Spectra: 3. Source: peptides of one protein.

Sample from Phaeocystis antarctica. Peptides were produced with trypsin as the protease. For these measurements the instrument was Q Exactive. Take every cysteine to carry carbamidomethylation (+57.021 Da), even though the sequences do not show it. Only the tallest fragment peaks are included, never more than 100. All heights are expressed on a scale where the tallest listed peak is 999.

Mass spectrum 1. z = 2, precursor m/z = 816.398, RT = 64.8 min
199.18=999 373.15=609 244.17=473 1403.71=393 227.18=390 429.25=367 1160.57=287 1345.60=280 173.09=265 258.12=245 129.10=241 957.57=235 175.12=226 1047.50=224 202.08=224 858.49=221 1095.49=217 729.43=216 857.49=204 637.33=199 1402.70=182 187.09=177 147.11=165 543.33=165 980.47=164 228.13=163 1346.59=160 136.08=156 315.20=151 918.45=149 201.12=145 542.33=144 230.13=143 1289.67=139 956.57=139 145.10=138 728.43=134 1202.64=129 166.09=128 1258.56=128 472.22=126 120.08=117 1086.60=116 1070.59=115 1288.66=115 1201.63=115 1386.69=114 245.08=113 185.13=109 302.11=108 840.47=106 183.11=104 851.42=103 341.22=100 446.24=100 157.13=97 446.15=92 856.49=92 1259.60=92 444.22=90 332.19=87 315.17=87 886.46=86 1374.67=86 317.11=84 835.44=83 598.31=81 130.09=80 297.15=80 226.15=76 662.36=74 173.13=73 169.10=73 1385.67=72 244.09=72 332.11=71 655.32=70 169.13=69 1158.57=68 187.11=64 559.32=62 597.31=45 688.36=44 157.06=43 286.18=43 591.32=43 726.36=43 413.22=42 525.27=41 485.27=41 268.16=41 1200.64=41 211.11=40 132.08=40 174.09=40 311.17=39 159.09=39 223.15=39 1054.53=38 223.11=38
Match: AWDVIETEELNGQK (prob. 99%)
Fragment ions: 373.15 is b3, 1160.57 is y10, 258.12 is b2, 129.10 is y1-18, 1047.50 is y9, 147.11 is y1, 918.45 is y8, 230.13 is a2, 472.22 is b4, 446.24 is y4, 444.22 is a4, 332.19 is y3, 315.17 is y3-17, 1374.67 is y12, 130.09 is y1-17, 559.32 is y5, 688.36 is y6, 159.09 is imm W
Further peaks fit a co-eluting peptide: TAISYDEVDYAIDR, charge 2, m/z 815.88; its peaks: 173.09 is b2, 175.12 is y1, 286.18 is b3, 637.33 is y5, 851.42 is y7, 980.47 is y8, 1095.49 is y9, 1258.56 is y10

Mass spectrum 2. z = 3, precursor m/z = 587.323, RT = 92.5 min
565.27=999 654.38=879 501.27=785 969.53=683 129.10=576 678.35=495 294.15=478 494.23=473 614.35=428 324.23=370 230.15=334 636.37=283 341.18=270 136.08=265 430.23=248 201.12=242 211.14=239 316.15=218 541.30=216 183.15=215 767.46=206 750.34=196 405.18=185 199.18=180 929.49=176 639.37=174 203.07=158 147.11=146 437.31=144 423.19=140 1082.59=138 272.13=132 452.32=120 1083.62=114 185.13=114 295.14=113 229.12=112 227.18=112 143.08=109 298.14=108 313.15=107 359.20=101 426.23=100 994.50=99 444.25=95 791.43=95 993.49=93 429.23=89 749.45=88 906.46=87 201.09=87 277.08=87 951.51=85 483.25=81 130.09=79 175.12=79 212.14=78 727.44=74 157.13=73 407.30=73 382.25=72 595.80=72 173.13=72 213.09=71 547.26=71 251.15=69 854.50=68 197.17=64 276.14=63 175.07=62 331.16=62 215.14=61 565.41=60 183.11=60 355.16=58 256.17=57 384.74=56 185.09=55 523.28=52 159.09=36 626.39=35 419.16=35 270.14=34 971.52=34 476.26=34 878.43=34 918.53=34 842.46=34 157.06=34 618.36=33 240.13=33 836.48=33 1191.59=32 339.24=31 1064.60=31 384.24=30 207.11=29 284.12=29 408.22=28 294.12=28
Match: DSKPILISDLLAAEM(ox)K (prob. 99%)
Fragment ions: 565.27 is y5, 654.38 is b6, 501.27 is y5-64, 969.53 is b9, 129.10 is y1-18, 678.35 is y6, 294.15 is y2, 494.23 is y4, 614.35 is y6-64, 324.23 is PIL internal, 230.15 is y2-64, 636.37 is b6-18, 430.23 is y4-64, 201.12 is IS internal, 211.14 is PI internal, 316.15 is ISD internal, 541.30 is b5, 183.15 is PI-28 internal, 767.46 is b7, 405.18 is y3-18, 199.18 is IL-28 internal, 929.49 is y9-64, 639.37 is PILISD internal, 203.07 is b2, 147.11 is y1, 437.31 is PILI internal, 423.19 is y3, 272.13 is AAE internal, 452.32 is KPIL internal, 185.13 is LA internal, 229.12 is DL internal, 227.18 is IL internal, 143.08 is AA internal, 298.14 is ISD-18 internal, 313.15 is b3-18, 359.20 is y3-64, 994.50 is y9 iso1, 791.43 is y7, 993.49 is y9, 429.23 is LISD internal, 749.45 is b7-18, 906.46 is y8, 201.09 is AE internal, 277.08 is EM(ox) internal, 951.51 is b9-18, 130.09 is y1-17, 727.44 is y7-64, 157.13 is LA-28 internal, 173.13 is IS-28 internal, 854.50 is b8, 276.14 is y2-18, 175.07 is a2, 331.16 is b3, 183.11 is IS-18 internal, 256.17 is LAA internal, 523.28 is b5-18, 419.16 is AAEM(ox) internal, 476.26 is b9-18(2+), 842.46 is y8-64, 836.48 is b8-18, 339.24 is KPI internal, 1064.60 is b10-18, 384.24 is b7(2+)

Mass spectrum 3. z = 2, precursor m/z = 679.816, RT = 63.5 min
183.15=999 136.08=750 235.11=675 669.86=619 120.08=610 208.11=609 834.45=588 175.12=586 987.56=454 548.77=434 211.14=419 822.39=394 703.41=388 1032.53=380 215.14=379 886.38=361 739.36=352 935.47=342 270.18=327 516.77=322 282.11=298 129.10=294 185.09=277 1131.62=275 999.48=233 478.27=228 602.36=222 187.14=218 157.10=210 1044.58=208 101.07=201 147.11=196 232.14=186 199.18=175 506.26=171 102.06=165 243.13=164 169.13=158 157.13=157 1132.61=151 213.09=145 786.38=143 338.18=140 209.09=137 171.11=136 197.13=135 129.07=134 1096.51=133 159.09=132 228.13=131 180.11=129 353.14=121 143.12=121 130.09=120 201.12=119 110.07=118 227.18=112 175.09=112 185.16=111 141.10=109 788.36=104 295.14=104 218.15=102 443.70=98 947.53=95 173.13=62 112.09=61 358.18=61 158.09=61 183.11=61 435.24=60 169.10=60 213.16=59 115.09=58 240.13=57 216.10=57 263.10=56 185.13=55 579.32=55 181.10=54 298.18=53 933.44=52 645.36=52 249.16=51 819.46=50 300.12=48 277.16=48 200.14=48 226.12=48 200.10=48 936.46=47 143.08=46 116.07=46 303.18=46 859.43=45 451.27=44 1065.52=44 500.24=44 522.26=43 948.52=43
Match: DFPLM(ox)CQIYR (prob. 99%)
Fragment ions: 136.08 is imm Y, 235.11 is a2, 120.08 is imm F, 175.12 is y1, 548.77 is y8(2+), 822.39 is y6-64, 1032.53 is y8-64, 886.38 is y6, 739.36 is y5, 935.47 is y7-64, 516.77 is y8-64(2+), 999.48 is y7, 101.07 is imm Q, 338.18 is y2, 1096.51 is y8, 443.70 is y6(2+), 112.09 is imm R-17, 358.18 is PLM(ox) internal, 158.09 is y1-17, 263.10 is b2, 579.32 is y4, 451.27 is y3, 500.24 is y7(2+)

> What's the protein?
Glycerol-3-phosphate dehydrogenase [NAD(+)] (PANT1444_LOCUS14174, A0A7S0EYM2).

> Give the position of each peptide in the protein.
DSKPILISDLLAAEMK (152-167), AWDVIETEELNGQK (320-333), DFPLMCQIYR (355-364).

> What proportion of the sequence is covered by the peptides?
Coverage = 40/380 residues = 11%.